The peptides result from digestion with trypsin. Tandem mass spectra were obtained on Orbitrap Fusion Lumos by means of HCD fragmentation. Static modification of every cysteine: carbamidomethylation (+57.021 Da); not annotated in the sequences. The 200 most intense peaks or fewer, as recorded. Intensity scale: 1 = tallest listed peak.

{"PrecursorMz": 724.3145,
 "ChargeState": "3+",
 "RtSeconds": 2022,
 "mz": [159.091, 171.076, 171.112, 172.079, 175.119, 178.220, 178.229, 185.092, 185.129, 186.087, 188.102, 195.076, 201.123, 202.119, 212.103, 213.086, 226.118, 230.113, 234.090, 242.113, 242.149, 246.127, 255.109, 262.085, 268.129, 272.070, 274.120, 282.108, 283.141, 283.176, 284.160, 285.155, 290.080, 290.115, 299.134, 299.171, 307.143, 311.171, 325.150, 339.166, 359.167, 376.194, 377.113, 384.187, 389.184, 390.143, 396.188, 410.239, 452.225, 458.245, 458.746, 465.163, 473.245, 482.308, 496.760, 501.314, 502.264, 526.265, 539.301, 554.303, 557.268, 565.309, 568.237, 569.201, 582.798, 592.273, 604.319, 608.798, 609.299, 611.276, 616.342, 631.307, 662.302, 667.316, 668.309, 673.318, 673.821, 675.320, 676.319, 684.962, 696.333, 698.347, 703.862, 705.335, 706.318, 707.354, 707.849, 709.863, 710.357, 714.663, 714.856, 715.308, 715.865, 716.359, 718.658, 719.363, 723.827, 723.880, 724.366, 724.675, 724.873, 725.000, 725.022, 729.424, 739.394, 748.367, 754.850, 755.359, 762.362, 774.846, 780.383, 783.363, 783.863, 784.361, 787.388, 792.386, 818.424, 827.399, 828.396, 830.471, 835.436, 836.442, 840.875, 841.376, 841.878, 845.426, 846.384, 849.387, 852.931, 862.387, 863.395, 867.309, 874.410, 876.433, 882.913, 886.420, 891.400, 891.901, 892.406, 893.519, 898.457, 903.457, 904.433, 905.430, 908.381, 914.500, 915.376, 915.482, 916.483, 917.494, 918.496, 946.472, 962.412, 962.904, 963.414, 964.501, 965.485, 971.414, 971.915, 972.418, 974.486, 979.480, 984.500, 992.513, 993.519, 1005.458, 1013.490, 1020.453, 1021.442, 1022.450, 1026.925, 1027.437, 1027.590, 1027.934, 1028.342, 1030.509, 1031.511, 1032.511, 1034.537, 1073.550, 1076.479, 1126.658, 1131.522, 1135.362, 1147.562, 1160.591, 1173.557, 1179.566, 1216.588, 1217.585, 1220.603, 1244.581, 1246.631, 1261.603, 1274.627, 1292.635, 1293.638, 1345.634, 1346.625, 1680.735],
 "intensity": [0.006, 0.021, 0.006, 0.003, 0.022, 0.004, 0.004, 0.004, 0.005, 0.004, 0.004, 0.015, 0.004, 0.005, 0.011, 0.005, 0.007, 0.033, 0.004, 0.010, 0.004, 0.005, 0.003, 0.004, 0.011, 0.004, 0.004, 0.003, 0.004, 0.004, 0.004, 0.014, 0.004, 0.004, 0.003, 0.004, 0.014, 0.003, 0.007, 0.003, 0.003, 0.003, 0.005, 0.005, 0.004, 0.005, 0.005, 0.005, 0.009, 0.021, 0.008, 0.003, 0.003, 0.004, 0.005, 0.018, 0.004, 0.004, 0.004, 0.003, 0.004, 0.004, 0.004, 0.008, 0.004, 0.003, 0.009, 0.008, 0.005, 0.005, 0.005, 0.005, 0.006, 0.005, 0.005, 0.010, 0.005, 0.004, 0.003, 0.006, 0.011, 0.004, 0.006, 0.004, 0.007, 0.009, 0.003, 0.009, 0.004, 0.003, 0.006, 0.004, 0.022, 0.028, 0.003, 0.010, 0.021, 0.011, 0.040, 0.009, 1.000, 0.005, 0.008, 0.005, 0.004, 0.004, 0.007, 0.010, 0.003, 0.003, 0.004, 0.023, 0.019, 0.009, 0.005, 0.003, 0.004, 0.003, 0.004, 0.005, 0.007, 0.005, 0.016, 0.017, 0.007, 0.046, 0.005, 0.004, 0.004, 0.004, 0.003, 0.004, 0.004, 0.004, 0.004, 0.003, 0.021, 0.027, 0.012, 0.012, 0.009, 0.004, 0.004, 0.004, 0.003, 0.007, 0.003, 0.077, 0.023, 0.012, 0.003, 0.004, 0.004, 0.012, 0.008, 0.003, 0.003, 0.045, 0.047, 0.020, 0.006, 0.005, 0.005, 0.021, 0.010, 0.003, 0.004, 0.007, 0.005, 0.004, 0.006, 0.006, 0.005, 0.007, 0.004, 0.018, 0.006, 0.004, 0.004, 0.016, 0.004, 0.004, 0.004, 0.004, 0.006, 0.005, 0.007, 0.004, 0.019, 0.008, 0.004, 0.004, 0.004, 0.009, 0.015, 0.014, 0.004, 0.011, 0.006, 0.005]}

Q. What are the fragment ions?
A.
159.09  immonium W
202.12  a2
212.10  b2-H2O
213.09  b2-NH3
230.11  b2
290.12  y2-NH3
307.14  y2
377.11  int CTD
390.14  b3
458.25  y7²⁺
458.75  y7²⁺ M+1
465.16  int DGYE
608.80  y9²⁺
609.30  y9²⁺ M+1
673.32  y10²⁺
673.82  y10²⁺ M+1
719.36  y5
754.85  y11²⁺
774.85  y12-NH3²⁺
783.36  y12²⁺
783.86  y12²⁺ M+1
784.36  y12²⁺ M+2
818.42  y6
840.88  y13²⁺
841.38  y13²⁺ M+1
841.88  y13²⁺ M+2
891.40  y14²⁺
891.90  y14²⁺ M+1
892.41  y14²⁺ M+2
898.46  y7-NH3
915.48  y7
916.48  y7 M+1
917.49  y7 M+2
918.50  y7 M+3
962.41  y15-H2O²⁺
962.90  y15-NH3²⁺
963.41  y15-NH3²⁺ M+1
971.41  y15²⁺
971.92  y15²⁺ M+1
972.42  y15²⁺ M+2
1013.49  y8-NH3
1026.93  y16-NH3²⁺
1030.51  y8
1031.51  y8 M+1
1032.51  y8 M+2
1216.59  y9
1217.59  y9 M+1
1345.63  y10
1346.63  y10 M+1
1680.74  y13

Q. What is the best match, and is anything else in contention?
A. TQCTDGYEWDPVRQQCK (prob. 99%)

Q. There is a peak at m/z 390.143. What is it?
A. For m/z 390.143, the assignment is b3: the first 3 residues (TQC), charge 1+.

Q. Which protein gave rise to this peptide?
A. EGF-containing fibulin-like extracellular matrix protein 1 (EFEMP1, Q12805), residues 27 to 43.